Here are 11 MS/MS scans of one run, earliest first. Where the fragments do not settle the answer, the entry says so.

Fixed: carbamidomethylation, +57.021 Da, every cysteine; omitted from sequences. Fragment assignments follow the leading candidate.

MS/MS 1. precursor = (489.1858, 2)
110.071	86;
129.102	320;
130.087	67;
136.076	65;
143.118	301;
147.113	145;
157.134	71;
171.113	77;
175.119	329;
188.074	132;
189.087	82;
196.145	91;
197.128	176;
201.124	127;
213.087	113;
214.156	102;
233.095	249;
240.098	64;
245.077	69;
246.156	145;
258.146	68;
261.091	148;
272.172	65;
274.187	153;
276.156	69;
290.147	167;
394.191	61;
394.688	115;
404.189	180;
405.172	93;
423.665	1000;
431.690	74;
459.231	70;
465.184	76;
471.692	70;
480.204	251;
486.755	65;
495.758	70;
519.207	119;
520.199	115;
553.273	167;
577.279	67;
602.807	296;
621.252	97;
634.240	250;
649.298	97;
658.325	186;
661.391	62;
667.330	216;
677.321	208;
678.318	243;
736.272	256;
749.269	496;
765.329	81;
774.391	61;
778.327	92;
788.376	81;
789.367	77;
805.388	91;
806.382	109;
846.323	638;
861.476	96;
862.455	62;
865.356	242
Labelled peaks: 175.119 [y1 +R] | 290.147 [y2 +D] | 404.189 [y4 +GG] | 634.240 [y6 +DD] | 749.269 [y7 +D] | 846.323 [y8 +P] | 423.665 [y8(2+)]
Suggested sequence: MPDDDGGDR
Posterior probability: 99%
PTMs: none | Monoisotopic mass: 976.3556 Da | Mass error: +1.5 ppm | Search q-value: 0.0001 | Taxon: Mus musculus

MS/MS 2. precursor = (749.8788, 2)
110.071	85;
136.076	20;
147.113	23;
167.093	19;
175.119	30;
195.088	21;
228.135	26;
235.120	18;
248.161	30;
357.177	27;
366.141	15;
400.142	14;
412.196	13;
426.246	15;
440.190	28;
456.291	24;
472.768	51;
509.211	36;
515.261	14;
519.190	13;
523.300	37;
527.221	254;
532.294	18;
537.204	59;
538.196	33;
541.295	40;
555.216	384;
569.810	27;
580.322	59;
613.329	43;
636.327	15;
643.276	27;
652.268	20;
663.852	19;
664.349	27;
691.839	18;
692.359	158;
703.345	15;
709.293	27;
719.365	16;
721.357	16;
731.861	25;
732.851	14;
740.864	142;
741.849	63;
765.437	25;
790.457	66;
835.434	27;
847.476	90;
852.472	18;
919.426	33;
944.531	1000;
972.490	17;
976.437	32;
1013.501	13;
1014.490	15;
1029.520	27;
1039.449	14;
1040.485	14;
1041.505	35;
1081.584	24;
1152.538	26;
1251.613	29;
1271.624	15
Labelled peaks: 175.119 [y1 +R] | 426.246 [y4 +PGP] | 523.300 [y5 +P] | 580.322 [y6 +G] | 790.457 [y8 +PI] | 847.476 [y9 +G] | 944.531 [y10 +P] | 472.768 [y10(2+)] | 1081.584 [y11 +H] | 541.295 [y11(2+)] | 569.810 [y12(2+) +G] | 613.329 [y13(2+) +S] | 663.852 [y14(2+) +T] | 692.359 [y15(2+) +G] | 555.216 [b6] | 652.268 [b7 +P] | 709.293 [b8 +G] | 919.426 [b10 +PI] | 976.437 [b11 +G] | 400.142 [b5-18] | 537.204 [b6-18] | 1152.538 [b13-18] | 527.221 [a6] | 740.864 [p-18(2+)] | 167.093 [int GH-28] | 195.088 [int GH] | 235.120 [int HP] | 110.071 [Imm-H] | 664.349 [y14(2+) isotope]
Suggested sequence: DGTSGHPGPIGPPGPR
Posterior probability: 90%
PTMs: none | Monoisotopic mass: 1497.7324 Da | Mass error: +7.1 ppm | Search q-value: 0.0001 | Taxon: Mus musculus
Probably co-isolated: VQELGHGCSALVTK/2 at m/z 749.89, with 147.113 [y1] | 228.135 [b2] | 248.161 [y2] | 357.177 [b3] | 835.434 [y8] | 972.490 [y9] | 1029.520 [y10] | 1251.613 [b12]

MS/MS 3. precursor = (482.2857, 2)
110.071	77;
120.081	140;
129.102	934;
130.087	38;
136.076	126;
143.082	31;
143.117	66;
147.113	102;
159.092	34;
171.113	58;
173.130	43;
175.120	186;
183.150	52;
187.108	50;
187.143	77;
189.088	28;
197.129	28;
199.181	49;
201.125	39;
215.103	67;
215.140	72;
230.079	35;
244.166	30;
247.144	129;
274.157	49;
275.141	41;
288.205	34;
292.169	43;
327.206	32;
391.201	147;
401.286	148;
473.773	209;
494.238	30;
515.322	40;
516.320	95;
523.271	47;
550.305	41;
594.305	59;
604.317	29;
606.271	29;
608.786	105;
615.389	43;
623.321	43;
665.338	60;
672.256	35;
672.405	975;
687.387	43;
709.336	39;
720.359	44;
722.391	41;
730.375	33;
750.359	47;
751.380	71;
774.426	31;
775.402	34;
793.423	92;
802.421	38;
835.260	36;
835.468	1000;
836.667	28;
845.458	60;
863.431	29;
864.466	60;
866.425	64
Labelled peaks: 175.120 [y1 +R] | 288.205 [y2 +I] | 401.286 [y3 +L] | 516.320 [y4 +D] | 615.389 [y5 +V] | 672.405 [y6 +G] | 835.468 [y7 +Y] | 292.169 [b2 +KY] | 274.157 [b2-18] | 275.141 [b2-17] | 473.773 [p-17(2+)] | 187.108 [int VD-28] | 215.103 [int VD] | 136.076 [Imm-Y]
Suggested sequence: KYGVDLIR
Posterior probability: 99%
PTMs: none | Monoisotopic mass: 962.5549 Da | Mass error: +2.0 ppm | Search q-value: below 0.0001 | Taxon: Mus musculus

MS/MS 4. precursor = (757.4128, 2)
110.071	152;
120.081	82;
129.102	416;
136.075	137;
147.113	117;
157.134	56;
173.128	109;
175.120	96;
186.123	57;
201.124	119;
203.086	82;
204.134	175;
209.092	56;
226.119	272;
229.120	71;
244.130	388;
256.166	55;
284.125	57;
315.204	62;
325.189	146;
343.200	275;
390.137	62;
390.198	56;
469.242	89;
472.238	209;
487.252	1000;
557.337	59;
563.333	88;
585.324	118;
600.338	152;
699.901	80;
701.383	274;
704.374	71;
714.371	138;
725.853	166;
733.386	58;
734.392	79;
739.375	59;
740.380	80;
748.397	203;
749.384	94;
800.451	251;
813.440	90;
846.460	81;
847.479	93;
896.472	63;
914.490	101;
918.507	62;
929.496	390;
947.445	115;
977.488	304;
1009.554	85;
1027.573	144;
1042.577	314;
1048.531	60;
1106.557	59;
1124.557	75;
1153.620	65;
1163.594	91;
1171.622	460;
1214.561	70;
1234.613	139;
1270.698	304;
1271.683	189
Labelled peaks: 147.113 [y1 +K] | 204.134 [y2 +G] | 390.198 [y4 +GE] | 487.252 [y5 +P] | 600.338 [y6 +L] | 701.383 [y7 +T] | 800.451 [y8 +V] | 929.496 [y9 +E] | 1042.577 [y10 +L] | 1171.622 [y11 +E] | 1270.698 [y12 +V] | 699.901 [y13(2+) +K] | 244.130 [b2 +DK] | 343.200 [b3 +V] | 472.238 [b4 +E] | 585.324 [b5 +L] | 714.371 [b6 +E] | 813.440 [b7 +V] | 914.490 [b8 +T] | 1027.573 [b9 +L] | 129.102 [y1-18] | 186.123 [y2-18] | 469.242 [y5-18] | 1153.620 [y11-18] | 226.119 [b2-18] | 325.189 [b3-18] | 896.472 [b8-18] | 1009.554 [b9-18] | 315.204 [a3] | 748.397 [p-18(2+)] | 173.128 [int VT-28] | 201.124 [int VT] | 229.120 [int VE] | 284.125 [int PGE]
Suggested sequence: DKVELEVTLPGEGK
Posterior probability: 99%
PTMs: none | Monoisotopic mass: 1512.8035 Da | Mass error: +5.0 ppm | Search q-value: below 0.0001 | Taxon: Mus musculus

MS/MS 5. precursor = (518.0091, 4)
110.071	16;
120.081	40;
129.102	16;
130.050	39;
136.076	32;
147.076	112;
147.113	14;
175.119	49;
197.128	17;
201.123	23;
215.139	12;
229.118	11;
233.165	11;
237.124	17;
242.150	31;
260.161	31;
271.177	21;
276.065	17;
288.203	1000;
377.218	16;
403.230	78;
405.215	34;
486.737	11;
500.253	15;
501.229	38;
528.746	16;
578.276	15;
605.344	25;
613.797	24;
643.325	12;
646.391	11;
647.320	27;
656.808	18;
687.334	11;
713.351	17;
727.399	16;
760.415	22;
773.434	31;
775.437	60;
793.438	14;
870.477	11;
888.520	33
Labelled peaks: 147.113 [y1 +K] | 656.808 [y10(2+)] | 713.351 [y11(2+) +I] | 647.320 [y17(3+)] | 129.102 [y1-18] | 215.139 [a2] | 110.071 [Imm-H] | 120.081 [Imm-F]
Suggested sequence: ELGSASVISWNHHEFEVK
Posterior probability: 60%

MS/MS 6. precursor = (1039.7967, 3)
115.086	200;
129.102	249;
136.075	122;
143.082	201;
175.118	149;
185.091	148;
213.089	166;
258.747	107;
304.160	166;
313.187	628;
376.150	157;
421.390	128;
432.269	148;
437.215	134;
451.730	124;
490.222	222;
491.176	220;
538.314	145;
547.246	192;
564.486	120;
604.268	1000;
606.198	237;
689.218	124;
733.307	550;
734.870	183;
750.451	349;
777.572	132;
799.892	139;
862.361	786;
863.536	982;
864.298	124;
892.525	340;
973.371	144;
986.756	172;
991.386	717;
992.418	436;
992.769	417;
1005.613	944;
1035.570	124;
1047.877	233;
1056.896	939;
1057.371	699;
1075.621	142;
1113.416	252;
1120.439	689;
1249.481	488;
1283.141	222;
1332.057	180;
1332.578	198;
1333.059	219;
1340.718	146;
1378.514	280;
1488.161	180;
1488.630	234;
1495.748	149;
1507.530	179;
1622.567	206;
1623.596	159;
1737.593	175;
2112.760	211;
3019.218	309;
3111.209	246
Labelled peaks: 175.118 [y1 +R] | 304.160 [y2 +E] | 490.222 [y4 +GE] | 547.246 [y5 +G] | 604.268 [y6 +G] | 733.307 [y7 +E] | 862.361 [y8 +E] | 991.386 [y9 +E] | 1120.439 [y10 +E] | 1249.481 [y11 +E] | 1378.514 [y12 +E] | 1622.567 [y14 +DE] | 1737.593 [y15 +D] | 2112.760 [y18 +PDY] | 1056.896 [y18(2+)] | 1113.416 [y19(2+) +L] | 1332.057 [y24(2+)] | 1488.161 [y27(2+) +PSK] | 143.082 [b2 +AA] | 892.525 [b10] | 1005.613 [b11 +L] | 973.371 [y9-18] | 1047.877 [y18-18(2+)] | 115.086 [a2] | 185.091 [int PS] | 213.089 [int PD] | 313.187 [int PSK] | 376.150 [int PDY] | 491.176 [int PDYD] | 136.075 [Imm-Y]
Suggested sequence: AAPSKPGLGLLPDYDDEEEEEEEGGGEER
Posterior probability: 99%
PTMs: none | Monoisotopic mass: 3116.3582 Da | Mass error: +3.2 ppm | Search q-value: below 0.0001

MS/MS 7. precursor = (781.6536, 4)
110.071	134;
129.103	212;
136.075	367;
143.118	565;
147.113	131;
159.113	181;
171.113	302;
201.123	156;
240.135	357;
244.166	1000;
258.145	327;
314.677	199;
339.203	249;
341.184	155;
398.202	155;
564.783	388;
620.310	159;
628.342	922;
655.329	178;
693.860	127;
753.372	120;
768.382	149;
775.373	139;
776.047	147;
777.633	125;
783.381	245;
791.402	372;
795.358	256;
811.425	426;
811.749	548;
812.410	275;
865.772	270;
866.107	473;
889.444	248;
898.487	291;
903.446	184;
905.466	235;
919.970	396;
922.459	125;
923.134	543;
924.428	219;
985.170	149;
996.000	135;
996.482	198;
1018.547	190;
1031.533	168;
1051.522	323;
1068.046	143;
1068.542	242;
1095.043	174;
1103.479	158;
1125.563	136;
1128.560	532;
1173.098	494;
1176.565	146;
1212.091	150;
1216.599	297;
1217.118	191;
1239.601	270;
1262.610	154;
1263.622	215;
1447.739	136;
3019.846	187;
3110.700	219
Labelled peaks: 147.113 [y1 +K] | 244.166 [y2 +P] | 898.487 [y8] | 1239.601 [y11 +PED] | 620.310 [y11(2+)] | 996.000 [y18(2+)] | 1068.046 [y20(2+) +GS] | 1173.098 [y22(2+) +PL] | 1216.599 [y23(2+) +S] | 811.425 [y23(3+)] | 865.772 [y24(3+) +Y] | 889.444 [y25(3+) +A] | 923.134 [y26(3+) +T] | 985.170 [y28(3+) +SV] | 171.113 [b2 +GI] | 258.145 [b3 +S] | 922.459 [b27(3+)] | 129.103 [y1-18] | 341.184 [y3-18] | 996.482 [y9-17] | 240.135 [b3-18] | 339.203 [b4-18] | 791.402 [b16-17(2+)] | 143.118 [a2] | 201.123 [int IS] | 655.329 [int PSLLED] | 136.075 [Imm-Y] | 866.107 [y24(3+) isotope] | 1068.542 [y20(2+) isotope]
Suggested sequence: GISVTAYSPLGSPDRPSAKPEDPSLLEDPK
Posterior probability: 90%
PTMs: none | Monoisotopic mass: 3122.5772 Da | Mass error: +2.6 ppm | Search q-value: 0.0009 | Taxon: Mus musculus

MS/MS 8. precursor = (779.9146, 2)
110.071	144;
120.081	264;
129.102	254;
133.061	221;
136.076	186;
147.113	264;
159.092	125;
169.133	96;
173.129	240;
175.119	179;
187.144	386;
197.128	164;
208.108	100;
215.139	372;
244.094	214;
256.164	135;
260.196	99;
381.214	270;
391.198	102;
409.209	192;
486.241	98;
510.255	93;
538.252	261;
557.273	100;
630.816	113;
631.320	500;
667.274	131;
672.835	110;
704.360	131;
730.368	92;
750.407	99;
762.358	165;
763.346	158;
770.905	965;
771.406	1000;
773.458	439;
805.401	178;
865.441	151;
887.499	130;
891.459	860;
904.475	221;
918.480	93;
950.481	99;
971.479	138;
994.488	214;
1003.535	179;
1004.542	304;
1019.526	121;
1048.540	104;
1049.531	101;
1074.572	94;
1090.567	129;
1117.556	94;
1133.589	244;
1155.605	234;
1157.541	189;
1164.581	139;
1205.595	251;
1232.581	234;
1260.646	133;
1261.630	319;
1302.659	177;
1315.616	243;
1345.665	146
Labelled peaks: 147.113 [y1 +K] | 891.459 [y9] | 1004.542 [y10 +L] | 1133.589 [y11 +E] | 129.102 [y1-18] | 208.108 [b2-18] | 409.209 [b4-17] | 538.252 [b5-17] | 770.905 [p-18(2+)] | 771.406 [p-17(2+)] | 486.241 [int PSMAV] | 557.273 [int PSMAVA]
Suggested sequence: QPSIELPSMAVASTK
Posterior probability: 90%
PTMs: none | Monoisotopic mass: 1557.8072 Da | Mass error: +4.7 ppm | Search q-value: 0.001 | Taxon: Mus musculus
Probably co-isolated: DQGTYEDYLEGLR/2 at m/z 779.86, with 175.119 [y1] | 244.094 [b2] | 865.441 [y7] | 994.488 [y8] | 1157.541 [y9] | 1315.616 [y11]

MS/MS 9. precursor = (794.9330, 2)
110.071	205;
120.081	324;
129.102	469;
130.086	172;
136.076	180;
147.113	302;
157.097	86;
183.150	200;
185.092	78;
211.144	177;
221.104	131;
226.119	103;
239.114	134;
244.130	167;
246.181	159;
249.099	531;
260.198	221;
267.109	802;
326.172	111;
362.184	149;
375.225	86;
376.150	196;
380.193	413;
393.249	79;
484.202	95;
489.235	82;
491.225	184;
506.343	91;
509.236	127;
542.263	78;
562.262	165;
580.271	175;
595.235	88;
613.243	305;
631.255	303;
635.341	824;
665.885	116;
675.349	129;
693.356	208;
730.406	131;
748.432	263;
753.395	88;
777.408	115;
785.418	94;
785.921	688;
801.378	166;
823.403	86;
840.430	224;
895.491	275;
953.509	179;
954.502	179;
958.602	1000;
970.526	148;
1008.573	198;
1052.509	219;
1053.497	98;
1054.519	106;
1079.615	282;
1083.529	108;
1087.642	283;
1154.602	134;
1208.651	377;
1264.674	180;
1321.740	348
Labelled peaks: 147.113 [y1 +K] | 246.181 [y2 +V] | 393.249 [y3 +F] | 506.343 [y4 +L] | 958.602 [y8] | 1087.642 [y9 +E] | 665.885 [y11(2+) +DK] | 730.406 [y12(2+) +E] | 631.255 [b5] | 1083.529 [b9] | 542.263 [b9(2+)] | 129.102 [y1-18] | 130.086 [y1-17] | 484.202 [b4-18] | 613.243 [b5-18] | 785.921 [p-18(2+)] | 120.081 [Imm-F]
Suggested sequence: EEDKEPLIELFVK
Posterior probability: 90%
PTMs: none | Monoisotopic mass: 1587.8396 Da | Mass error: +7.5 ppm | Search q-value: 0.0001 | Taxon: Mus musculus
Probably co-isolated: EHLEALFLPYDLK/2 at m/z 794.42, with 260.198 [y2] | 267.109 [b2] | 375.225 [y3] | 380.193 [b3] | 509.236 [b4] | 580.271 [b5] | 635.341 [y5] | 693.356 [b6] | 840.430 [b7] | 895.491 [y7] | 953.509 [b8] | 1008.573 [y8] | 1079.615 [y9] | 1208.651 [y10] | 1321.740 [y11]

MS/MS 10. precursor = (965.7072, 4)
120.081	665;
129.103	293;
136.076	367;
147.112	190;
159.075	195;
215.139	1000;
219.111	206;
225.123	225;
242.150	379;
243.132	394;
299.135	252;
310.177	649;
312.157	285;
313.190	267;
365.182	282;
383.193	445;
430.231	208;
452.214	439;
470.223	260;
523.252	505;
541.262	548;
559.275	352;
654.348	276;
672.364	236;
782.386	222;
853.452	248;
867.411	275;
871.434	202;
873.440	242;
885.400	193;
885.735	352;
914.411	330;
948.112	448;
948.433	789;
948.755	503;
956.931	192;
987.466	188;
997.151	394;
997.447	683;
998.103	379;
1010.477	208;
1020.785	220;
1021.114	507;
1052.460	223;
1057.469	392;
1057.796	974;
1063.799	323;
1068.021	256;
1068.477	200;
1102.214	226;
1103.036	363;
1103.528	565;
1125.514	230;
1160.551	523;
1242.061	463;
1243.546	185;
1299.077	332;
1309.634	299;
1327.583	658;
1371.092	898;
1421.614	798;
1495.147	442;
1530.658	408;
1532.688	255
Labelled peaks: 147.112 [y1 +K] | 310.177 [y2 +Y] | 1010.477 [y8] | 987.466 [y16(2+)] | 1103.036 [y18(2+) +AC] | 1160.551 [y19(2+) +D] | 1242.061 [y20(2+) +Y] | 1299.077 [y21(2+) +N] | 1327.583 [y22(2+) +G] | 885.400 [y22(3+)] | 1371.092 [y23(2+) +S] | 914.411 [y23(3+)] | 1421.614 [y24(2+) +T] | 948.112 [y24(3+)] | 1495.147 [y25(2+) +F] | 1530.658 [y26(2+) +A] | 1020.785 [y26(3+)] | 243.132 [b2 +EL] | 559.275 [b6] | 672.364 [b7 +L] | 871.434 [b9 +QA] | 129.103 [y1-18] | 225.123 [b2-18] | 312.157 [b3-18] | 383.193 [b4-18] | 470.223 [b5-18] | 541.262 [b6-18] | 654.348 [b7-18] | 782.386 [b8-18] | 853.452 [b9-18] | 215.139 [a2] | 159.075 [int SA] | 219.111 [int AF] | 242.150 [int LQ] | 120.081 [Imm-F] | 136.076 [Imm-Y] | 885.735 [y22(3+) isotope] | 1021.114 [y26(3+) isotope]
Suggested sequence: ELSASALQAFTSGNYDACLQHLACLQDINKDDYK
Posterior probability: 90%
PTMs: only the fixed ones | Monoisotopic mass: 3858.7829 Da | Mass error: +4.3 ppm | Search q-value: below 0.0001 | Taxon: Mus musculus

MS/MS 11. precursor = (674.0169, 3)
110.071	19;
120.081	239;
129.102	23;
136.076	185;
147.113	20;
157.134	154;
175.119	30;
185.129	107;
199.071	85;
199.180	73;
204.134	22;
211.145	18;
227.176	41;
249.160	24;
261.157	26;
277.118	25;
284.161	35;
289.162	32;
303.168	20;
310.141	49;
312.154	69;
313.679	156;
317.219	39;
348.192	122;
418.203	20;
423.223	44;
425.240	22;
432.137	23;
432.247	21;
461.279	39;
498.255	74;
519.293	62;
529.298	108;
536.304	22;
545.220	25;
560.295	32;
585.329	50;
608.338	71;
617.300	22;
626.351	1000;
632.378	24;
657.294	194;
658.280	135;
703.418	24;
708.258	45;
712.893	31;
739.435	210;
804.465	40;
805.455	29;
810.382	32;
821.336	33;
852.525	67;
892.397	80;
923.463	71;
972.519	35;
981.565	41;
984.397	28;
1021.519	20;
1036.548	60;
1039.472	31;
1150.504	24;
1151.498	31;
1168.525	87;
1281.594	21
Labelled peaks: 147.113 [y1 +K] | 204.134 [y2 +G] | 317.219 [y3 +I] | 432.247 [y4 +D] | 529.298 [y5 +P] | 626.351 [y6 +P] | 313.679 [y6(2+)] | 739.435 [y7 +L] | 852.525 [y8 +I] | 981.565 [y9 +E] | 185.129 [b2 +AL] | 348.192 [b3 +Y] | 461.279 [b4 +L] | 1039.472 [b9] | 1168.525 [b10 +E] | 1281.594 [b11 +I] | 129.102 [y1-18] | 608.338 [y6-18] | 1150.504 [b10-18] | 1151.498 [b10-17] | 157.134 [a2] | 199.180 [int IL-28] | 211.145 [int LP] | 227.176 [int IL] | 277.118 [int FE] | 310.141 [int PPD] | 423.223 [int LPPD] | 432.137 [int SDND] | 120.081 [Imm-F] | 136.076 [Imm-Y]
Suggested sequence: ALYLSDNDFEILPPDIGK
Posterior probability: 99%
PTMs: none | Monoisotopic mass: 2019.0201 Da | Mass error: +4.4 ppm | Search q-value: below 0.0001 | Taxon: Mus musculus

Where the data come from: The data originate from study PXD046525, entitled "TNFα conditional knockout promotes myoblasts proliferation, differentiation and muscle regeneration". Sample source (organism): Mus musculus. Recorded for this sample: material: primary myoblasts; genotype: floxed control (Tnf flox); time: 2 days differentiation; extract: nuclear protein fraction. Proteins were proteolysed with trypsin. Note that the data were acquired on Orbitrap Exploris 480 with HCD fragmentation.